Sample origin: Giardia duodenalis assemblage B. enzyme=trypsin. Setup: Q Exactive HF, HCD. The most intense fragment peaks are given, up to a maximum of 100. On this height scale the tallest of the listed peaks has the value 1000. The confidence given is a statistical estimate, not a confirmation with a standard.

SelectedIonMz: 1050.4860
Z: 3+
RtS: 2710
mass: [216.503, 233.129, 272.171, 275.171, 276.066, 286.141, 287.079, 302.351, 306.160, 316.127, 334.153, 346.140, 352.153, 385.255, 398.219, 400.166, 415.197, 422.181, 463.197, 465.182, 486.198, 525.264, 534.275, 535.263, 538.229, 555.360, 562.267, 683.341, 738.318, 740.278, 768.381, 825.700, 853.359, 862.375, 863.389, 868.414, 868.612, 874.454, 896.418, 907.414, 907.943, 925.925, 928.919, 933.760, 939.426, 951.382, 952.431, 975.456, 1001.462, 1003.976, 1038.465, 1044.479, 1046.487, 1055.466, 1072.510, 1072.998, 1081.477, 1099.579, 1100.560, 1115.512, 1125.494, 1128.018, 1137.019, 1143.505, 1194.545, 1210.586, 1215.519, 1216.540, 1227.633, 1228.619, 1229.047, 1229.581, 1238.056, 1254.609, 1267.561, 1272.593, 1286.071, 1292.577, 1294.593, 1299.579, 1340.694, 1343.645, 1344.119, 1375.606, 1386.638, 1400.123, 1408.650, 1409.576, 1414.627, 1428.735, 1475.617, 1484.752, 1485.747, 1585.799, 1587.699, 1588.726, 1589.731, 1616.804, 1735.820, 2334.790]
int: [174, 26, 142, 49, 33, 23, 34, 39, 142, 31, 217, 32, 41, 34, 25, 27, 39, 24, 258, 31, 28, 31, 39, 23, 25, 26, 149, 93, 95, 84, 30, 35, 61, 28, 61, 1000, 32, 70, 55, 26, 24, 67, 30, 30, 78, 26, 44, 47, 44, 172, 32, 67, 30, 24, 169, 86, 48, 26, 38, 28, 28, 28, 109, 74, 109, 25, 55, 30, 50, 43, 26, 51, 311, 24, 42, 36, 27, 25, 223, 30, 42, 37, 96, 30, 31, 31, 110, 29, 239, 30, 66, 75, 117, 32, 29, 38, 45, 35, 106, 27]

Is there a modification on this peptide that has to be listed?
No.

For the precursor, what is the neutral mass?
It is 3148.436 Da, since (m/z − 1.00728) × 3 gives that value.

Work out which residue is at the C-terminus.
Arginine, R.

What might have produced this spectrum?
FWEVISDEHGVDPSGEYRGDSELQIER - 0.99

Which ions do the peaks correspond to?
868.414 → y(15)²⁺
1238.056 → y(22)²⁺
463.197 → b(3)
1414.627 → b(12)
1294.593 → y(23)²⁺
334.153 → b(2)
1003.976 → y(18)²⁺
1072.510 → y(19)²⁺
562.267 → b(4)
306.160 → a(2)
1408.650 → y(25)²⁺
1194.545 → y(21)²⁺
1137.019 → y(20)²⁺
1735.820 → y(15)
1344.119 → y(24)²⁺
683.341 → y(11)²⁺
1143.505 → b(9)
874.454 → y(7)
1044.479 → prec-H2O³⁺
925.925 → y(16)²⁺
896.418 → y(24)³⁺
975.456 → y(17)²⁺
1001.462 → y(26)³⁺
415.197 → internal-WEV
1386.638 → a(12)
1400.123 → y(25)-NH3²⁺
316.127 → internal-WE
1299.579 → b(11)
1128.018 → y(20)-H2O²⁺
1115.512 → a(9)
1125.494 → b(9)-H2O
1286.071 → y(23)-NH3²⁺
1229.047 → y(22)-H2O²⁺